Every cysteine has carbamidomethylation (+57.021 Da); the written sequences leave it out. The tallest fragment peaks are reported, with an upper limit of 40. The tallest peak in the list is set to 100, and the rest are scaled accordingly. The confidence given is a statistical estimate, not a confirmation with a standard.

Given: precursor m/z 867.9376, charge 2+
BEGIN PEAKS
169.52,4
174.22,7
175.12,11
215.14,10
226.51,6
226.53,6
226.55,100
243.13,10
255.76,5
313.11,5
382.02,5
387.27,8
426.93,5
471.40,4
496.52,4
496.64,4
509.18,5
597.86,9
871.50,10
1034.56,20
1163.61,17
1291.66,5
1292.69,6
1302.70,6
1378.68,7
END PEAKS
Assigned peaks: y1+ +R at 175.12 | y3+ +LV at 387.27 | y7+ at 871.50 | y8+ +Y at 1034.56 | y9+ +E at 1163.61 | y10+ +Q at 1291.66 | y11+ +S at 1378.68 | b2+ +LE at 243.13 | a2+ at 215.14
Best hit: LENSQEYNEQILVR
Estimated probability: 99%
Calculated mass: 1733.8584 Da
Precursor mass error: +1.3 ppm
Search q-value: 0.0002
Observed mass: 1733.861 Da

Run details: Species: Fomitopsis pinicola. The digest was prepared with trypsin. Note that the instrument was Orbitrap Exploris 480.